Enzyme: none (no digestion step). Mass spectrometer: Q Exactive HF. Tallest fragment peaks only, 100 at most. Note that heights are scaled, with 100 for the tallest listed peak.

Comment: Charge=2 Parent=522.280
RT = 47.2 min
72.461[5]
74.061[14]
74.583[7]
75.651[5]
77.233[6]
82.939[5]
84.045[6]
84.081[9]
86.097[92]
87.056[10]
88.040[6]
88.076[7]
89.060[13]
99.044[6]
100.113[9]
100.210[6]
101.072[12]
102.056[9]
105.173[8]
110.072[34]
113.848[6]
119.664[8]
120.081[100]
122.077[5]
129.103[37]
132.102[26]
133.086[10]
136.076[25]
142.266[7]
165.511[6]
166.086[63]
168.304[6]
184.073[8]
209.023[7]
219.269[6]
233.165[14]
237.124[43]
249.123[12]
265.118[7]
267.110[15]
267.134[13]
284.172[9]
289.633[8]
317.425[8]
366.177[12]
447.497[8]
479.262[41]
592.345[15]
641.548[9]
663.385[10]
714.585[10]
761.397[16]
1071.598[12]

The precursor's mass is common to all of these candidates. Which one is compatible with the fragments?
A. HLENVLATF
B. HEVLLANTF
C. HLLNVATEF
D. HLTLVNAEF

B; HEVLLANTF.

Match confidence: 99%
Peak annotations:
Imm-T	74.06
Imm-E-H2O	84.05
Imm-L/I	86.10
Imm-N	87.06
Imm-E	102.06
Imm-H	110.07
Imm-F	120.08
y1	166.09
y2-H2O	249.12
b2	267.11
y2	267.13
b3	366.18
b4	479.26
b5	592.35
b6	663.39